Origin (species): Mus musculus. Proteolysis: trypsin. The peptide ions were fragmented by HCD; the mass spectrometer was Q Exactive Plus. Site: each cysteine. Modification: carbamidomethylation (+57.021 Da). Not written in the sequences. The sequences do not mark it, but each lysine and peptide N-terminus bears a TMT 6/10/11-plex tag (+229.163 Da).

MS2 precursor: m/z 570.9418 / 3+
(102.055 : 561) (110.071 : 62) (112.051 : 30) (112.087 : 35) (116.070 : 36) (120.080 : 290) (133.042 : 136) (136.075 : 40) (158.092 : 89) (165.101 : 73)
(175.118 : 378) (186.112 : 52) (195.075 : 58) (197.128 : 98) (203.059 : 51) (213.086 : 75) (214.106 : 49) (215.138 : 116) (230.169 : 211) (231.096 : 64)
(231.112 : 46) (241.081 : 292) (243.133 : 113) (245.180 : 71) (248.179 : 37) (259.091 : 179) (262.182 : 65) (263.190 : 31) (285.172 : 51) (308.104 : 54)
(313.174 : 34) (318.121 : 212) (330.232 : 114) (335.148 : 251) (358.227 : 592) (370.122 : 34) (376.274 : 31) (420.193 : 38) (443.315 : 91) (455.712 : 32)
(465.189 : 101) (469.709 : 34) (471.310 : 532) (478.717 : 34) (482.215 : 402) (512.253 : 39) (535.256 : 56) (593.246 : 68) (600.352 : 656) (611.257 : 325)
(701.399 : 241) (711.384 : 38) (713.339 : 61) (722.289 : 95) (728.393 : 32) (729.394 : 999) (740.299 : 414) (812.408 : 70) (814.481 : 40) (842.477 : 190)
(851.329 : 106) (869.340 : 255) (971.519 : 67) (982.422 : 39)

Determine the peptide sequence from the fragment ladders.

The precursor appears at m/z 570.9418 with charge 3+; its neutral mass is 1709.804 Da.

For the y series, read from the C-terminus and start from water plus a proton (19.018):
y1 175.118: +156.100 = R
y2 335.148: +160.030 = C(+57.02)
y3 482.215: +147.067 = F
y4 611.257: +129.042 = E
y5 740.299: +129.042 = E
y6 869.340: +129.041 = E
y7 982.422: +113.082 = L/I
From the last y ion up to MH+: 728.39 = an open gap

b series, read from the N-terminus, starting from a proton (1.007):
b1 358.227: +357.220 = Q with the terminal +229.16
b2 471.310: +113.083 = L/I
b3 600.352: +129.042 = E
b4 729.394: +129.042 = E
b5 842.477: +113.083 = L/I
b6 971.519: +129.042 = E

Peptide match QLEELEEEFCR; calc. mass 1709.813 Da. Telling L from I takes more than these masses.

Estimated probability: 0.99
Marked peaks:
ion	m/z
b4+	729.394
b3+	600.352
b1+	358.227
Imm-E	102.055
b2+	471.310
y5+	740.299
y3+	482.215
y1+	175.118
y4+	611.257
EE-H2O internal	241.081
Imm-F	120.080
y6+	869.340
y2+	335.148
a4+	701.399
y2-NH3+	318.121
whole tag	230.169
b5+	842.477
EE internal	259.091
Imm-C(cam)	133.042
LE-CO internal	215.138
a1+	330.232
LE internal	243.133
y6-H2O+	851.329
y3-NH3+	465.189
y5-H2O+	722.289
a2+	443.315
y1-NH3+	158.092
y4-H2O+	593.246
b6+	971.519
EE-CO internal	231.096
FC internal	308.104
a5+	814.481
y7+	982.422
b4-H2O+	711.384
Imm-R-NH3	112.087